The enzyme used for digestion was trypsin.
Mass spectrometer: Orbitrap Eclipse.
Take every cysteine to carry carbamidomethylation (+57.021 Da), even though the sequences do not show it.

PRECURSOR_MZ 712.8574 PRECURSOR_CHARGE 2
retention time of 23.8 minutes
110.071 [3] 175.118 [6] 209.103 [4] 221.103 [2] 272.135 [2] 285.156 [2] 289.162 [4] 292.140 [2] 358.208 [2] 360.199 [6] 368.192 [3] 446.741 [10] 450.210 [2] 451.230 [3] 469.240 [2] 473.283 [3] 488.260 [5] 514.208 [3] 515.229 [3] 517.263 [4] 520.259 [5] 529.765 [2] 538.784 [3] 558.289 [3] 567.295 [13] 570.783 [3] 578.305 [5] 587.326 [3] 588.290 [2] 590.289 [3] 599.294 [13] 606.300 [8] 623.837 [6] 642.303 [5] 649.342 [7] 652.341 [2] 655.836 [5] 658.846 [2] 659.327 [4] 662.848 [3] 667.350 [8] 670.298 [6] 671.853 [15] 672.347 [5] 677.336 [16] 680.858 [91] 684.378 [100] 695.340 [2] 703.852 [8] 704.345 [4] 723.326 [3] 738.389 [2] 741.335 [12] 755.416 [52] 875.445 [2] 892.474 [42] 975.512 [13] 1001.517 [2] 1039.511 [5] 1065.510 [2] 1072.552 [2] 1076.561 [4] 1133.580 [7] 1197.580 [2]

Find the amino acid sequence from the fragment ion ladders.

The neutral mass calculated from the precursor m/z 712.8574 and charge 2+ is 1423.700 Da.

y-ion ladder, read starting at the C-terminus, from H2O plus a proton (19.018):
y1 175.118: +156.100 = R
y2 289.162: +114.044 = N
y3 360.199: +71.037 = A
y4 473.283: +113.084 = L/I
y5 587.326: +114.043 = N
y6 684.378: +97.052 = P
y7 755.416: +71.038 = A
y8 892.474: +137.058 = H
y9 1039.511: +147.037 = M(+15.99)
y11 1197.580: +158.069 = a gap that could be A + S, or G + T
Gap between the last y ion and the whole peptide (MH+): 227.13 = a gap that could be A + R, or L/I + N, or Q + V

We read the b series from the N-terminus, starting from a proton (1.007):
b ion 285.156: +284.149 = a gap that could be Q + R
b ion 670.298: +385.142 = an open gap
b ion 741.335: +71.037 = A
b ion 1065.510: +324.175 = an open gap
Gap between the last b ion and the whole peptide (MH+, less water): 341.19 = an open gap

Given the precursor mass, the b ion at 285.156 and the y ion at 1197.580 break bonds that are 57.02 apart: G
Given the precursor mass, the b ion at 285.156 and the y ion at 1039.511 break bonds that are 101.05 apart: T

These singly charged ions give only part of the sequence: {227.13}GTM[+15.9949]HAPNLANR. L stands for leucine or isoleucine, which have the same mass.

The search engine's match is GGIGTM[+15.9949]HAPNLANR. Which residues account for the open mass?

The gap of 227.13 is GGI, calculated 227.127.
The peptide's calculated mass is 1423.699 Da.

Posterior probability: 0.99
What each peak is:
- imm. H, 110.071
- y1, 175.118
- HA internal, 209.103
- y2-NH3, 272.135
- b4, 285.156
- y2, 289.162
- y3, 360.199
- b5-H2O, 368.192
- y8++, 446.741
- b6-CH4SO, 469.240
- y4, 473.283
- y9-CH4SO++, 488.260
- b6-H2O, 515.229
- y9++, 520.259
- y10-CH4SO++, 538.784
- y11-CH4SO++, 567.295
- y10++, 570.783
- y5, 587.326
- y11-H2O++, 590.289
- y11++, 599.294
- b7-CH4SO, 606.300
- y12-CH4SO++, 623.837
- a7, 642.303
- y12++, 655.836
- y6-NH3, 667.350
- b7, 670.298
- b8-CH4SO, 677.336
- prec-CH4SO++, 680.858
- y6, 684.378
- prec-H2O++, 703.852
- prec-NH3++, 704.345
- b8-H2O, 723.326
- y7-NH3, 738.389
- b8, 741.335
- y7, 755.416
- y8-NH3, 875.445
- y8, 892.474
- y9-CH4SO, 975.512
- b11-CH4SO, 1001.517
- y9, 1039.511
- b11, 1065.510
- b12-CH4SO, 1072.552
- y10-CH4SO, 1076.561
- y11-CH4SO, 1133.580
- y11, 1197.580